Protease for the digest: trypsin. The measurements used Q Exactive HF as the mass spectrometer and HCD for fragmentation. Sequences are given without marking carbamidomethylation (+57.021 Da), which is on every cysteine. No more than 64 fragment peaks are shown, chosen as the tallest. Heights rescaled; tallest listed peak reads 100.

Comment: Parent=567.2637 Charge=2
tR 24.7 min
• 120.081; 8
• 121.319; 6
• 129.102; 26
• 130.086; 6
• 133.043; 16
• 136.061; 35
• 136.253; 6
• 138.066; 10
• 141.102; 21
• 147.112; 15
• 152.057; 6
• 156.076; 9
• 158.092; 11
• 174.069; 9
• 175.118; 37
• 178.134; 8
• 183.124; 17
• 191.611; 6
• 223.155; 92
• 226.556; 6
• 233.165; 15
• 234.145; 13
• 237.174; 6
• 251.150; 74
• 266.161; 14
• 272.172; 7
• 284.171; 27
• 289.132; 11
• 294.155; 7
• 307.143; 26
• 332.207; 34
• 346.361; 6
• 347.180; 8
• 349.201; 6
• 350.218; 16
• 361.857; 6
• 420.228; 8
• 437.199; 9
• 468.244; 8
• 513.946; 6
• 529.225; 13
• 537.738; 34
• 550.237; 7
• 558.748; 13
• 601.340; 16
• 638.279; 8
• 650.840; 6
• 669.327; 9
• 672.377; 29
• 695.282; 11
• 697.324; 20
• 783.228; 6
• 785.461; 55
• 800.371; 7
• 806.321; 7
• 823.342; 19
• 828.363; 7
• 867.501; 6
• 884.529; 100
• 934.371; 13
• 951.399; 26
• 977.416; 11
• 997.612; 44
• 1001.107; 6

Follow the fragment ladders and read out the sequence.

The neutral mass of the precursor (m/z 567.2637, 2+) is 1132.513 Da.

y ions in order from the C-terminus, measured from water plus a proton (19.018):
y1 175.118: +156.100 = R
y3 437.199: +262.081 = a gap (could be D + F, or D + M(+15.99), or M + M, in either order)
y5 695.282: +258.083 = possibly E + E
y6 823.342: +128.060 = Q
y7 951.399: +128.057 = Q
Last y -> MH+ (whole peptide): 182.12 = R with the terminal +26.02

From a start of one proton (1.007), the b ions read from the N-terminal end:
b1 183.124: +182.117 = R with the terminal +26.02
b? 697.324: +514.200 = a gap of unknown composition
b? 828.363: +131.039 = M
From the last b ion to the whole peptide (MH+, less water): 287.15 = a gap (could be M + R, or T + W, in either order)

The complement of y 175.118 lies 131.05 from b 828.363: M

Result: [Delta:H(2)C(2)]-RQQ{258.083}MMR, incomplete where a mass is shown.

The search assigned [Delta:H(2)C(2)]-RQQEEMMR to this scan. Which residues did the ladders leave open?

EE accounts for the 258.083 gap (calc. 258.085).
The peptide's calculated mass is 1132.512 Da.

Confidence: 85%
Peak annotations:
158.092: y(1)-NH3
175.118: y(1)
183.124: b(1)
289.132: y(2)-NH3
294.155: b(2)-NH3
437.199: y(3)
558.748: parent-NH3^2
669.327: a(5)
695.282: y(5)
697.324: b(5)
800.371: a(6)
806.321: y(6)-NH3
823.342: y(6)
828.363: b(6)
934.371: y(7)-NH3
951.399: y(7)